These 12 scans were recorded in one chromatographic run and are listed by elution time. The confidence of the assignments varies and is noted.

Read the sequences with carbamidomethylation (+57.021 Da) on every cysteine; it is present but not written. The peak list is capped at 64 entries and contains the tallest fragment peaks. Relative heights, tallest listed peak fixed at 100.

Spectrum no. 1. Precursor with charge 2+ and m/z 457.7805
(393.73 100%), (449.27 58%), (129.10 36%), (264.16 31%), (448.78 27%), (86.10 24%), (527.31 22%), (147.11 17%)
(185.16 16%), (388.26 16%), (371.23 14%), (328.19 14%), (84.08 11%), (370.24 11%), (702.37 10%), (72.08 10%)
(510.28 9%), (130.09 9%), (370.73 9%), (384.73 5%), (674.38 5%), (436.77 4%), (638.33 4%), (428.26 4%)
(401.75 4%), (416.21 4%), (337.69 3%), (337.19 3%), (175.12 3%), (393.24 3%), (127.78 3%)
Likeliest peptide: KRQNGALK
How sure: 45%
Lower-ranked matches: another sequence or form (55%)
Labelled peaks:
imm. K-NH3	84.08
imm. L/I	86.10
y1-H2O	129.10
y1-NH3	130.09
y1	147.11
b4++	264.16
b6++	328.19
y4-H2O	370.24
y4-NH3	371.23
b7++	384.73
y4	388.26
y7++	393.73
parent-H2O++	448.78
parent-NH3++	449.27
b4-NH3	510.28
b4	527.31
b6-NH3	638.33

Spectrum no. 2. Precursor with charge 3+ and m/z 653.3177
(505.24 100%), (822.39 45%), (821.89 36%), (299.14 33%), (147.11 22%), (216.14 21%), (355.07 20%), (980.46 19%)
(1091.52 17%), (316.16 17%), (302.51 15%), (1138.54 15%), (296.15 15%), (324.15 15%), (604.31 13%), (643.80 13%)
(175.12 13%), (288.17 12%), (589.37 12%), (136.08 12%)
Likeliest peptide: unassigned

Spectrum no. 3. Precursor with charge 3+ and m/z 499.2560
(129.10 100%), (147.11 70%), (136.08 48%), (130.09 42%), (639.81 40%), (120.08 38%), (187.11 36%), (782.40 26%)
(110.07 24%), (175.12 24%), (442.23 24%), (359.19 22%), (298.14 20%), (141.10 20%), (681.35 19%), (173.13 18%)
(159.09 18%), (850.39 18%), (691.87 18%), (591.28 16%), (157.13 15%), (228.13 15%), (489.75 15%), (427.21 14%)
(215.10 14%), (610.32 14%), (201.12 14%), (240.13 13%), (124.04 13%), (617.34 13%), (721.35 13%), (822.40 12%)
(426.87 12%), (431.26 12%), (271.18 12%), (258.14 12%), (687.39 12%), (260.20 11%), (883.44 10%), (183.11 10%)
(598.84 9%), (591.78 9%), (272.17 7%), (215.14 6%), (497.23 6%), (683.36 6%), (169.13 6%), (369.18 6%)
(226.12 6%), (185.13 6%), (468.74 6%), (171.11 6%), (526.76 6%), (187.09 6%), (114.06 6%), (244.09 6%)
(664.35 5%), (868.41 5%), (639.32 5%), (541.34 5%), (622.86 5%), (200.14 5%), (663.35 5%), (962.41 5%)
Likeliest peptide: unknown

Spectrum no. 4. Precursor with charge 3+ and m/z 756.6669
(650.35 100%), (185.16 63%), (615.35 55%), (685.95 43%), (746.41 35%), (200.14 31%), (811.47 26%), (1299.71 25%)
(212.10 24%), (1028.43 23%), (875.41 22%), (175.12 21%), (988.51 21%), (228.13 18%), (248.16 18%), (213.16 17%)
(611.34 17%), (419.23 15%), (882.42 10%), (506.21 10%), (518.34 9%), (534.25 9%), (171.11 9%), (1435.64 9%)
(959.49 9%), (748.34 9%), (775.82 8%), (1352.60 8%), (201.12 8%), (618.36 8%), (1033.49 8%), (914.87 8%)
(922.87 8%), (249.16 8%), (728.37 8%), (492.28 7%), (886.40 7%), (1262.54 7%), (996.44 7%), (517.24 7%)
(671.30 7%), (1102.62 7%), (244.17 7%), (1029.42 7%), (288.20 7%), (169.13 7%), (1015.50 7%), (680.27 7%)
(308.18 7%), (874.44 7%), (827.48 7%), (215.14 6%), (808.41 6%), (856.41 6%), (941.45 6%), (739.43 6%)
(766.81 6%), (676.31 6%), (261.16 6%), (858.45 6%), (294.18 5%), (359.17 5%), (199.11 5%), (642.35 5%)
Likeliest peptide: unassigned

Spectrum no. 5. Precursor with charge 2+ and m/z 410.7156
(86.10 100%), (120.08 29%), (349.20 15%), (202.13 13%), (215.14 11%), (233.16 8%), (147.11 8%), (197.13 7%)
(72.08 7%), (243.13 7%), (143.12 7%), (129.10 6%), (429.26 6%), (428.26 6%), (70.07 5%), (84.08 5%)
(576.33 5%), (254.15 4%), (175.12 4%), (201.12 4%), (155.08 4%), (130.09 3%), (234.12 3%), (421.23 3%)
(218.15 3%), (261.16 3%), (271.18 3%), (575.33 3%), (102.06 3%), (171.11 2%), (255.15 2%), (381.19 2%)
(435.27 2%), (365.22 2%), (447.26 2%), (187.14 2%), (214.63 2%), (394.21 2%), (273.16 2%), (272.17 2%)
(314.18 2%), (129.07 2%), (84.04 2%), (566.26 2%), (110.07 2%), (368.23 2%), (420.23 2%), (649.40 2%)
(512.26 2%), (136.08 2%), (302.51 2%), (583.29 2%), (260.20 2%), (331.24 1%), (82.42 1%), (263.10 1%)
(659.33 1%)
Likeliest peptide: unknown

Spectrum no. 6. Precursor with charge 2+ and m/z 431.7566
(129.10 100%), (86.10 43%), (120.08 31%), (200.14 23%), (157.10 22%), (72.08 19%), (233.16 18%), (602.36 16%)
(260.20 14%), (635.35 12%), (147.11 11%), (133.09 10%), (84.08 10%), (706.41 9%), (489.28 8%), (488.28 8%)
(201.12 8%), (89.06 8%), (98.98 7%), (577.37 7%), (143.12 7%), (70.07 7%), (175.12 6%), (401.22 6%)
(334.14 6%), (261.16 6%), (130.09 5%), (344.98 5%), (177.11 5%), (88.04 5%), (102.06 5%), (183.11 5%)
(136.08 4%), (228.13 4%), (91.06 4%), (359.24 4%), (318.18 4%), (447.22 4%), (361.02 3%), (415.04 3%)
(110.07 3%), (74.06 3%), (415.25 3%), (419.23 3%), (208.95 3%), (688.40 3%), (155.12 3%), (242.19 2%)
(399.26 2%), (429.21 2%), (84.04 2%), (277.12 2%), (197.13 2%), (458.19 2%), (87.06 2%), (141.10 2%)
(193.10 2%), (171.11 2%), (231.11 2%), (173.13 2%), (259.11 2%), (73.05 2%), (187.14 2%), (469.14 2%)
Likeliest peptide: GVEFGILK
How sure: 60%
Lower-ranked matches: another sequence or form (40%)
Labelled peaks:
imm. V	72.08
imm. E-H2O	84.04
imm. K-NH3	84.08
imm. L/I	86.10
imm. E	102.06
imm. F	120.08
a2	129.10
y1-NH3	130.09
internal GI-CO	143.12
y1	147.11
b2	157.10
internal GI	171.11
y2-H2O	242.19
internal EF-H2O	259.11
y2	260.20
internal EF	277.12
internal FGI	318.18
internal EFG	334.14
internal EFGI	447.22
y5	577.37
y6-H2O	688.40
y6	706.41

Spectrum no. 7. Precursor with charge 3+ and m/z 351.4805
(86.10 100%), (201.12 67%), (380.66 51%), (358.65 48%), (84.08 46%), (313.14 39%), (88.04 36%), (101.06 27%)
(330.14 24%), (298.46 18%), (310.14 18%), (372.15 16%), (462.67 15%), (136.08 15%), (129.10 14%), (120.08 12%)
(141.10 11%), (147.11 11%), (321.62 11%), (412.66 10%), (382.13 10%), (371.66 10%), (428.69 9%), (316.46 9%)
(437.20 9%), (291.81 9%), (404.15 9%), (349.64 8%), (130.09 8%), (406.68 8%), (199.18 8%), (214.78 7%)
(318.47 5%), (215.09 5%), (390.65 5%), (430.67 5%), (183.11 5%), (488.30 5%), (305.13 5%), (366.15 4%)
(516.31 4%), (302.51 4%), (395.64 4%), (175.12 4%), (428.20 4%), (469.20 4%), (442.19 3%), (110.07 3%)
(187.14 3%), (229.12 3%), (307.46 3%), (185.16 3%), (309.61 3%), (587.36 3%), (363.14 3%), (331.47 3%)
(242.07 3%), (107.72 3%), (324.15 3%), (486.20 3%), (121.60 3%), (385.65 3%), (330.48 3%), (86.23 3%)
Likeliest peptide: none found

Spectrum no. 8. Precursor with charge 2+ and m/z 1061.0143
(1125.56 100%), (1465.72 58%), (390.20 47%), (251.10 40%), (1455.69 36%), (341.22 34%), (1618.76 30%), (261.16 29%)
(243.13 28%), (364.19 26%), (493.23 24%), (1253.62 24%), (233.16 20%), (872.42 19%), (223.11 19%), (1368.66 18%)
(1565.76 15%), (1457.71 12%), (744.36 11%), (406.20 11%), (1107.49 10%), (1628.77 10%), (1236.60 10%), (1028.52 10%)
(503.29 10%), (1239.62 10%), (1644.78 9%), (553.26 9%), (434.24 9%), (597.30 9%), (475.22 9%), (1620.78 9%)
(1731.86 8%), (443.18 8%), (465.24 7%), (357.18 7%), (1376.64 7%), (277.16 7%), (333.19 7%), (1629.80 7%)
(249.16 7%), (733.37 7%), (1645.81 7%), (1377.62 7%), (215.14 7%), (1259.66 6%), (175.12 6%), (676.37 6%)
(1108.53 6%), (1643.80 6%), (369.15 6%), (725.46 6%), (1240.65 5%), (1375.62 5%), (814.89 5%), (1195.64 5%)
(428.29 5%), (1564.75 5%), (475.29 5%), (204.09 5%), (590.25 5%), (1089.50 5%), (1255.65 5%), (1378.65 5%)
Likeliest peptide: FLEIYSDQPGVQFYTASR
How sure: 99%
Labelled peaks:
y1	175.12
internal LE-CO	215.14
internal YS-CO	223.11
a2	233.16
internal LE	243.13
internal IY-CO	249.16
internal YS	251.10
b2	261.16
internal IY	277.16
y3	333.19
internal IYS	364.19
b3	390.20
internal EIY	406.20
y4	434.24
a4	475.29
internal EIYS	493.23
b4	503.29
y5	597.30
y6	744.36
y7	872.42
y9	1028.52
y10-NH3	1108.53
y10	1125.56
y11-NH3	1236.60
y11	1253.62
y12	1368.66
y13	1455.69
y14	1618.76
y15	1731.86

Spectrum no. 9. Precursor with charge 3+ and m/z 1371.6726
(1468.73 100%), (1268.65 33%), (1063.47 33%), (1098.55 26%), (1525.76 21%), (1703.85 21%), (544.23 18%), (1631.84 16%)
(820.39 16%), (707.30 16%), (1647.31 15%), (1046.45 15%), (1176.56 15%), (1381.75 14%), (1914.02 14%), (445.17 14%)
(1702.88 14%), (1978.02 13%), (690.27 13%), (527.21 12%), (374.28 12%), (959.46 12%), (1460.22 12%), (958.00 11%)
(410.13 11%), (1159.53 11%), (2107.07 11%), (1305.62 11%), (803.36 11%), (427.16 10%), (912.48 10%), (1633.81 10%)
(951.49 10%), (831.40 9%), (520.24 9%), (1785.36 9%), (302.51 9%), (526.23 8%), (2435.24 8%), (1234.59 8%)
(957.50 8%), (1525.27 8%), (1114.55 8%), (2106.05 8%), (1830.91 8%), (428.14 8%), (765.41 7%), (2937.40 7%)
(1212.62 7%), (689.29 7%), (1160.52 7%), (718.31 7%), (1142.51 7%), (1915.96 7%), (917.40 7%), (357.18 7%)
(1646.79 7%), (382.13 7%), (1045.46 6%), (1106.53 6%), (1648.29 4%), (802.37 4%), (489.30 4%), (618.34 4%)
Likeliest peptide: no reliable match

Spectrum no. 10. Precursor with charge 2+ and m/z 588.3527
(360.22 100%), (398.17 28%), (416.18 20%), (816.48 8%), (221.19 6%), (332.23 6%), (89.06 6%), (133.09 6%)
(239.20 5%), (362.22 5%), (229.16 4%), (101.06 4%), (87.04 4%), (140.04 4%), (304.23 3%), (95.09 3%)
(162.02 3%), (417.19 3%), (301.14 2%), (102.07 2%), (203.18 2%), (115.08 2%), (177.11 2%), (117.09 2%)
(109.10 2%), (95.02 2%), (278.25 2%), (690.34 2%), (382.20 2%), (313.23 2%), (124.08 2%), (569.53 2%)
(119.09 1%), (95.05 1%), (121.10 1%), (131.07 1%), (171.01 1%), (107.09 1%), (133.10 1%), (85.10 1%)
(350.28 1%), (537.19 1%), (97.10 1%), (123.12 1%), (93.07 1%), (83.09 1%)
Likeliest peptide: unidentified

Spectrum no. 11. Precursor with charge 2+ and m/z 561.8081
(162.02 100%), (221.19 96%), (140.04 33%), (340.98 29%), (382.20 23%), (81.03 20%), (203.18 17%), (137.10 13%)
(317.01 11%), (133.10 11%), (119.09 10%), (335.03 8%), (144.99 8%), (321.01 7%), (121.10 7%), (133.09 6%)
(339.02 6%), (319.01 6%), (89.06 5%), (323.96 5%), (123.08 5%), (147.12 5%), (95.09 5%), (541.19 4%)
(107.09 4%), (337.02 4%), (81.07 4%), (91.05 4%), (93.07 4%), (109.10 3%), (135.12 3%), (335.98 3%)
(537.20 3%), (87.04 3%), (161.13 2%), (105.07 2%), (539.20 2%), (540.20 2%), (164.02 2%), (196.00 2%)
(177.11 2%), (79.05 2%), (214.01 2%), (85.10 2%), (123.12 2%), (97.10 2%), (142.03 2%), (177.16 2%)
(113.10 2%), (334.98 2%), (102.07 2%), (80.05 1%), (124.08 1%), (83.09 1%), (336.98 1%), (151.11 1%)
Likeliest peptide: not identified

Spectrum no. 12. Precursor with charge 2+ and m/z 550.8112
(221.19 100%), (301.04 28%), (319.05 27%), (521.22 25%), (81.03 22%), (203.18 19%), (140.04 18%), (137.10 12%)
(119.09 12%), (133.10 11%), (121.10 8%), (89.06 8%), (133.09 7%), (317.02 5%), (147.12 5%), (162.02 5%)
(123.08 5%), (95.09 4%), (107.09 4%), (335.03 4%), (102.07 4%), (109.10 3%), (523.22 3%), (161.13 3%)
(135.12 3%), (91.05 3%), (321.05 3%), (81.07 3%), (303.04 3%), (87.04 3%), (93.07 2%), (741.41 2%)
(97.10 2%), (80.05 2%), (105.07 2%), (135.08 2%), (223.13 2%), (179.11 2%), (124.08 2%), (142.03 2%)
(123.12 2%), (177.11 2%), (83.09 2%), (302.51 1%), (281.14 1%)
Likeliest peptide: unidentified

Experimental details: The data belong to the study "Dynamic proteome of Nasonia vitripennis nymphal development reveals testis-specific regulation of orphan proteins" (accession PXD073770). The sample was sourced from Nasonia vitripennis. Proteins were subjected to digestion with trypsin. Note that the instrument was Q Exactive HF.